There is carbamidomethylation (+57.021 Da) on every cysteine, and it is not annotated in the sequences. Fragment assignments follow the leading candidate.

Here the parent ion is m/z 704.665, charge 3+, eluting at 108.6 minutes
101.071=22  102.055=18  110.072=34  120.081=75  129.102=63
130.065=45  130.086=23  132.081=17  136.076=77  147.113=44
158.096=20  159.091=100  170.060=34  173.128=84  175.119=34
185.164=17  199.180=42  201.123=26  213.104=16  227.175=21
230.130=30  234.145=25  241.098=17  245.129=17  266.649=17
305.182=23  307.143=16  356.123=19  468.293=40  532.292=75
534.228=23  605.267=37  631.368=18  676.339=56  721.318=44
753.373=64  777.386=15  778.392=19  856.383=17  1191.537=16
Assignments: imm. W = 159.091; imm. Y = 136.076; imm. F = 120.081; y14^2 = 753.373; y1-H2O = 129.102; y1 = 147.113; imm. H = 110.072; a2 = 230.130; y2 = 234.145; y3 = 305.182; y1-NH3 = 130.086; imm. Q = 101.071; y8 = 778.392; imm. E = 102.055
First choice: WADAYPFAQHFSEASVASK, very likely
Formula: C98H134N24O29
Calculated monoisotopic mass: 2110.9749 Da
Protein: 5-aminolevulinate synthase, erythroid-specific, mitochondrial (ALAS2, P22557)
Protein's organism: Homo sapiens
Observed mass: 2110.973 Da

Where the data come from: The material is from Homo sapiens. Protein cleavage by trypsin. Fragmentation technique: HCD.